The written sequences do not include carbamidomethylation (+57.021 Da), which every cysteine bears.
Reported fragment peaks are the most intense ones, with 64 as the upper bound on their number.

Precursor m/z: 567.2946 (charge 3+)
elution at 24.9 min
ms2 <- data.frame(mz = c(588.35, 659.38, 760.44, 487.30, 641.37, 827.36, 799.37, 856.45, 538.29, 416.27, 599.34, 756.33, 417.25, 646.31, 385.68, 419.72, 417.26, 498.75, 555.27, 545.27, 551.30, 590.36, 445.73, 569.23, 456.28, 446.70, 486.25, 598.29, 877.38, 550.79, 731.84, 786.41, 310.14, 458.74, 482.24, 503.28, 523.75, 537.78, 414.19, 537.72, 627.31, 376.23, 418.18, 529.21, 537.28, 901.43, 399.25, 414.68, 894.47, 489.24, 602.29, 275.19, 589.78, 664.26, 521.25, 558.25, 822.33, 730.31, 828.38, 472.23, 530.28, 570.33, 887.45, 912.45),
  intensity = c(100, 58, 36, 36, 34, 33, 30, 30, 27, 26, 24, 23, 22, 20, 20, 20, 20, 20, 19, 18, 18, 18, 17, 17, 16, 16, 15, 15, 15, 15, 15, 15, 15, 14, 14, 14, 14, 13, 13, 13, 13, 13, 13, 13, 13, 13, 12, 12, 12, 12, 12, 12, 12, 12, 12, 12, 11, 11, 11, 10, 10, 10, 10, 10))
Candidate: SNREPDGALTATAAAVR (good, 90%)
Modified residues: none
Monoisotopic mass: 1698.8649 Da
Precursor error: -1.7 ppm
Explained intensity: 38%
Backbone bonds with an ion: 8 of 16
Taxon: Caulobacter vibrioides
Observed mass: 1698.862 Da
Residues whose order the peaks leave open: N2-G7, A14-R17
Ions assigned:
b8²⁺: 414.19
y4: 416.27
y5: 487.30
b10²⁺: 521.25
y16³⁺: 538.29
y6-H2O: 570.33
y6: 588.35
b12-H2O²⁺: 598.29
y7-H2O: 641.37
y7: 659.38
b7: 756.33
y8: 760.44
a8: 799.37
b8: 827.36

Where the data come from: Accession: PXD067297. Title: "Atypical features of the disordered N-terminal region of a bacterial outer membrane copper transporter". Species: Caulobacter vibrioides NA1000. Recorded for this sample: strain: NA1000; medium: PYE. The protease used was trypsin. The instrument was timsTOF Pro.